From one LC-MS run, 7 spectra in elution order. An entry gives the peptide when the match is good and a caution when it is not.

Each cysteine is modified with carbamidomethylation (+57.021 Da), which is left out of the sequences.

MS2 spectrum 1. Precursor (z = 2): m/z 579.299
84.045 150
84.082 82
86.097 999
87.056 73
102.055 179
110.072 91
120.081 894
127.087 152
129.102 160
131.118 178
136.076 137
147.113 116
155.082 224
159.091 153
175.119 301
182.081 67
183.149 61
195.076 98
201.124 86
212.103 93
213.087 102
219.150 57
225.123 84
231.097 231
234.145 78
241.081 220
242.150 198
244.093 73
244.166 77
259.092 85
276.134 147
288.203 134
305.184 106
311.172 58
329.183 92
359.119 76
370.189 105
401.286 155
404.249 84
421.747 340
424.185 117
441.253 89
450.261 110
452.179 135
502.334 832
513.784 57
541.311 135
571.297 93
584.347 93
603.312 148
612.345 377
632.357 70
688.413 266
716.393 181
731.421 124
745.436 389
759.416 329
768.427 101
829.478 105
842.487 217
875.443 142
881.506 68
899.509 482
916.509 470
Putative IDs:
* EEGPGWTILR [confident]
Mods: none; Bond coverage: 8 of 9; Source protein: RRP15-like protein (RRP15, Q9Y3B9); Organism: Homo sapiens
Marked peaks: 175.119: y1+; 288.203: y2+; 401.286: y3+; 502.334: y4+; 688.413: y5+; 745.436: y6+; 842.487: y7+; 421.747: y7++; 899.509: y8+; 450.261: y8++; 259.092: b2+; 881.506: y8-H2O+; 441.253: y8-H2O++; 241.081: b2-H2O+; 452.179: b5-H2O+; 102.055: a1+; 231.097: a2+; 127.087: GP-CO internal; 155.082: GP internal; 212.103: GPG internal; 84.045: Imm-E-H2O; 86.097: Imm-L/I; 159.091: Imm-W
Probable co-eluting peptide: RVDGLAFVNEDIVASK/3 at m/z 578.31, with 147.113: y1+; 234.145: y2+; 305.184: y3+; 404.249: y4+; 541.311: b5+; 612.345: b6+; 632.357: y6+; 759.416: b7+; 875.443: y8+

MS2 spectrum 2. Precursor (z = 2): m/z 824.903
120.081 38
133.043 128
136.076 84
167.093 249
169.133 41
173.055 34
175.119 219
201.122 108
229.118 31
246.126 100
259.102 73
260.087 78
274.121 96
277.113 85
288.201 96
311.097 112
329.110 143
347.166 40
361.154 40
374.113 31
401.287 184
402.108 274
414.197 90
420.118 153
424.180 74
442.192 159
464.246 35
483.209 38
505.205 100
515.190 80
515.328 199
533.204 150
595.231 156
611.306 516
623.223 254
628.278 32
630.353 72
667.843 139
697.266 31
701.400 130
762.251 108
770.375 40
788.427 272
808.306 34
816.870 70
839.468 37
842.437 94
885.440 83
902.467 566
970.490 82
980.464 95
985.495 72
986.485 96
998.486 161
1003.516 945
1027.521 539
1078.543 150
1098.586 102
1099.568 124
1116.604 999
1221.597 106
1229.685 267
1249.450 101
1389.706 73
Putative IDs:
* DGSCILTNSADNILR [confident]
Mods: only the fixed ones; Bond coverage: 13 of 14; Source protein: Telomerase Cajal body protein 1 (WRAP53, Q9BUR4); Organism: Homo sapiens
Marked peaks: 175.119: y1+; 288.201: y2+; 401.287: y3+; 515.328: y4+; 630.353: y5+; 701.400: y6+; 788.427: y7+; 902.467: y8+; 1003.516: y9+; 1116.604: y10+; 1229.685: y11+; 1389.706: y12+; 173.055: b2+; 260.087: b3+; 420.118: b4+; 533.204: b5+; 885.440: y8-NH3+; 985.495: y9-H2O+; 986.485: y9-NH3+; 1098.586: y10-H2O+; 1099.568: y10-NH3+; 402.108: b4-H2O+; 515.190: b5-H2O+; 628.278: b6-H2O+; 505.205: a5+; 246.126: CI-CO internal; 274.121: CI internal; 361.154: SCI internal; 414.197: ADNI internal; 133.043: Imm-C(cam)

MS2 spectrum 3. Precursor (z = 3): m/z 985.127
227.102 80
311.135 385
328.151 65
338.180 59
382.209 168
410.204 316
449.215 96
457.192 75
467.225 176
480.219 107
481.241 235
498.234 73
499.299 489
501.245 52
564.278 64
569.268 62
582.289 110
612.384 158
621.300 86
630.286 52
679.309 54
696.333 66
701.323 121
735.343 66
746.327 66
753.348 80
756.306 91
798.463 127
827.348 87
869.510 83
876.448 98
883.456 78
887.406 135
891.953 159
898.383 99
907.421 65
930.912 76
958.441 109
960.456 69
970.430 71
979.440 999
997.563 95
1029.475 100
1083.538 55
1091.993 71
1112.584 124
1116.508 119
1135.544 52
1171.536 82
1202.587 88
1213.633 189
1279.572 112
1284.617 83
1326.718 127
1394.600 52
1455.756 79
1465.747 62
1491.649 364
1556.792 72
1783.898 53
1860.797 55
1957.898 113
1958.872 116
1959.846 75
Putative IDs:
* QAQVATGGGPGAPPGSQPDYSAAWAEYYR as its M+1 isotope [fairly confident]
Mods: none; Bond coverage: 14 of 28; Source protein: Far upstream element-binding protein 2 (KHSRP, Q92945); Organism: Homo sapiens
Marked peaks: 338.180: y2+; 501.245: y3+; 630.286: y4+; 701.323: y5+; 887.406: y6+; 958.441: y7+; 1029.475: y8+; 1116.508: y9+; 1279.572: y10+; 1394.600: y11+; 1491.649: y12+; 746.327: y12++; 1860.797: y16+; 930.912: y16++; 979.440: y17++; 1091.993: y20++; 970.430: y17-H2O++; 311.135: b3-NH3+; 410.204: b4-NH3+; 481.241: b5-NH3+; 582.289: b6-NH3+; 696.333: b8-NH3+; 753.348: b9-NH3+; 907.421: b11-NH3+; 467.225: PPGSQ internal; 564.278: PPGSQP internal
Probable co-eluting peptide: SVPETELTDQAWLPAGVR/2 at m/z 985.01, with 499.299: y5+; 612.384: y6+; 798.463: y7+; 997.563: y9+; 1112.584: y10+; 1213.633: y11+; 1326.718: y12+; 1455.756: y13+

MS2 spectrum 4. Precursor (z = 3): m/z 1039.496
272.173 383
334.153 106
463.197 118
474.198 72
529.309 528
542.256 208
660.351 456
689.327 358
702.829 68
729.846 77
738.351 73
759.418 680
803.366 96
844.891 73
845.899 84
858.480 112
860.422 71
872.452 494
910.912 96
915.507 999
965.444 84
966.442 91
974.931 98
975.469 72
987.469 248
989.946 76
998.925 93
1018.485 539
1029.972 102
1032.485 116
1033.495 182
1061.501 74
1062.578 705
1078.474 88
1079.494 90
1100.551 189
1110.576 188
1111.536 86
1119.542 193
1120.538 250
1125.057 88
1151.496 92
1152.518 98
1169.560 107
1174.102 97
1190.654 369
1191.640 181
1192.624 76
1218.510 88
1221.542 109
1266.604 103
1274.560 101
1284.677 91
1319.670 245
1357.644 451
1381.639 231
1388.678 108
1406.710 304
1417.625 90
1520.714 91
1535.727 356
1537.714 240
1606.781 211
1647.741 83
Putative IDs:
* [Acetyl]-M[Oxidation]LSELKDEYDDLAESEQFGVVMGTVPR [fairly confident]
Mods: acetylation on the N-terminus and oxidation on M1; Bond coverage: 11 of 26; Source protein: Protein diaphanous homolog 1 (DIAPH1, O60610); Organism: Homo sapiens
Marked peaks: 272.173: y2+; 529.309: y5+; 660.351: y6+; 759.418: y7+; 858.480: y8+; 915.507: y9+; 1062.578: y10+; 1319.670: y12+; 1406.710: y13+; 1606.781: y15+; 975.469: y18++

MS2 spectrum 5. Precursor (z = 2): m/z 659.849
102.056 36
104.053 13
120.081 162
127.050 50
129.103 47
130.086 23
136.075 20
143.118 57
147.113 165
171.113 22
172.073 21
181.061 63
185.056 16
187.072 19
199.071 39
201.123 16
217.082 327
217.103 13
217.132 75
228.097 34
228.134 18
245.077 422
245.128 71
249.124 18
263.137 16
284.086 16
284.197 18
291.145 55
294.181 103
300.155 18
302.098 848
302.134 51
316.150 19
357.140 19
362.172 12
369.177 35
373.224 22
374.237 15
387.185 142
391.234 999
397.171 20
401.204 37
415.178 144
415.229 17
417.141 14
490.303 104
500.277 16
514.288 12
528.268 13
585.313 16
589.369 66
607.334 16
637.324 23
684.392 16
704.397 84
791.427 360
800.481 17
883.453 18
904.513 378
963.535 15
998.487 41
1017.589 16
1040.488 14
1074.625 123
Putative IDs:
* DEGLLSDVVPFK [confident]
Mods: none; Bond coverage: 10 of 11; Source protein: Trifunctional enzyme subunit beta, mitochondrial (HADHB, P55084); Organism: Homo sapiens
Marked peaks: 147.113: y1+; 294.181: y2+; 391.234: y3+; 490.303: y4+; 589.369: y5+; 704.397: y6+; 791.427: y7+; 904.513: y8+; 1017.589: y9+; 1074.625: y10+; 245.077: b2+; 302.098: b3+; 415.178: b4+; 528.268: b5+; 129.103: y1-H2O+; 130.086: y1-NH3+; 373.224: y3-H2O+; 284.086: b3-H2O+; 397.171: b4-H2O+; 217.082: a2+; 387.185: a4+; 143.118: GL-CO internal; 171.113: GL internal; 187.072: EG internal; 201.123: LS internal; 217.132: PF-CO internal; 245.128: PF internal; 284.197: GLL internal; 300.155: EGL internal; 302.134: SDV internal; 316.150: LSD internal; 401.204: SDVV internal; 102.056: Imm-E; 120.081: Imm-F

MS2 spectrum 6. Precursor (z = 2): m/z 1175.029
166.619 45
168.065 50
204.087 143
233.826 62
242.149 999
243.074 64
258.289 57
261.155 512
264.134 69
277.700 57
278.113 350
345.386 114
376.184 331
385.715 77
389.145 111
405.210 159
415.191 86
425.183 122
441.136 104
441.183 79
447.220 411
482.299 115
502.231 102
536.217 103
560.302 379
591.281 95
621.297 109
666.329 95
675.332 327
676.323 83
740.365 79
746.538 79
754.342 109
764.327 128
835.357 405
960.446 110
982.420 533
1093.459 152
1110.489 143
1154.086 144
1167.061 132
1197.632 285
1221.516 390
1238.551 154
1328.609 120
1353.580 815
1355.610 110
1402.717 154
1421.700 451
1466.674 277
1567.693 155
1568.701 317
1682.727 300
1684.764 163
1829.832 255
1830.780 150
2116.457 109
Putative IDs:
* LQYNFDTIDQQFCDLADNK as its M+1 isotope [fairly confident]
Mods: only the fixed ones; Bond coverage: 16 of 18; Source protein: Protein ELYS (AHCTF1, Q8WYP5); Organism: Homo sapiens
Marked peaks: 261.155: y2+; 376.184: y3+; 447.220: y4+; 560.302: y5+; 675.332: y6+; 835.357: y7+; 982.420: y8+; 1353.580: y11+; 1466.674: y12+; 1567.693: y13+; 1682.727: y14+; 1829.832: y15+; 242.149: b2+; 405.210: b3+; 666.329: b5+; 1110.489: b9+; 1238.551: b10+; 1093.459: y9-NH3+; 1221.516: y10-NH3+; 502.231: b4-NH3+; 764.327: b6-NH3+; 278.113: YN internal; 389.145: CDL internal; 425.183: YNF internal; 536.217: FCDL internal; 1568.701: y13+ M+1

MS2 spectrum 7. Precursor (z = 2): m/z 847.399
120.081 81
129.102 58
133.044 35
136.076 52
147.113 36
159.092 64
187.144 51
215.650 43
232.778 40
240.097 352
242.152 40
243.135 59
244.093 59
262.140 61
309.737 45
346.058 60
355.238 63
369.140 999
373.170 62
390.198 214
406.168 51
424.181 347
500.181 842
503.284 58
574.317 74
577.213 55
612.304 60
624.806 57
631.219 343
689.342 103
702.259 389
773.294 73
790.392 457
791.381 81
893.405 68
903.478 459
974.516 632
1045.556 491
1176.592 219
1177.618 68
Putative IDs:
* QQEMMAALTDAIQDK as its M+1 isotope [leaning]
* Q[Deamidated]QEMMAALTDAIQDK [doubtful]
Source protein: Stalled ribosome sensor GCN1 (GCN1, Q92616); Organism: Homo sapiens
Marked peaks under the best match: 147.113: y1+; 262.140: y2+; 390.198: y3+; 503.284: y4+; 574.317: y5+; 689.342: y6+; 790.392: y7+; 903.478: y8+; 974.516: y9+; 1045.556: y10+; 1176.592: y11+; 129.102: y1-H2O+; 373.170: y3-NH3+; 240.097: b2-NH3+; 369.140: b3-NH3+; 500.181: b4-NH3+; 631.219: b5-NH3+; 702.259: b6-NH3+; 773.294: b7-NH3+; 242.152: IQ internal; 244.093: QD internal

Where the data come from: Origin (species): Homo sapiens. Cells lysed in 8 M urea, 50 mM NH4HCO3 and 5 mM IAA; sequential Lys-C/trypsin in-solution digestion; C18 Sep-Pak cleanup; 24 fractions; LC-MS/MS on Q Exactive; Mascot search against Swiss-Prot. Sample conditions: run type: fraction series; strain: Hep3B; material: cells; health: hepatocellular carcinoma; method: Q Exactive, data-dependent LC-MS/MS; fraction: fraction 5. Fragmentation = HCD.